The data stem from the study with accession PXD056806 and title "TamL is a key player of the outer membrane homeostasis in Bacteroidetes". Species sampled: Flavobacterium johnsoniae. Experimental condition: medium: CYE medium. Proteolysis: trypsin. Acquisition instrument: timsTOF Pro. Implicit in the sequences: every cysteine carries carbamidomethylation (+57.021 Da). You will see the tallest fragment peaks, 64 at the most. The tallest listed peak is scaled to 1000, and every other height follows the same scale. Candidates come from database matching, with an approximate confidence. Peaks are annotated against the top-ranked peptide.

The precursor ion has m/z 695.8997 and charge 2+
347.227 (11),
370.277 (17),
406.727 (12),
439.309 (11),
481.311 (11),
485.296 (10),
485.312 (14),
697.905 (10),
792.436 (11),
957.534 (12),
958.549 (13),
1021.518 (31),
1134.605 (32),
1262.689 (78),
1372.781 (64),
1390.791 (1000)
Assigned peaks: 347.227: y3 +SIK, 792.436: y8, 1021.518: y10 +DN, 1134.605: y11 +I, 1262.689: y12 +K, 370.277: b3 +KKI, 485.312: b4 +D, 957.534: b9, 1390.791: prec
Possible identities: {"KKIDNTSAVSSIK": "toss-up", "KKIDNTSAVSSLK": "toss-up"}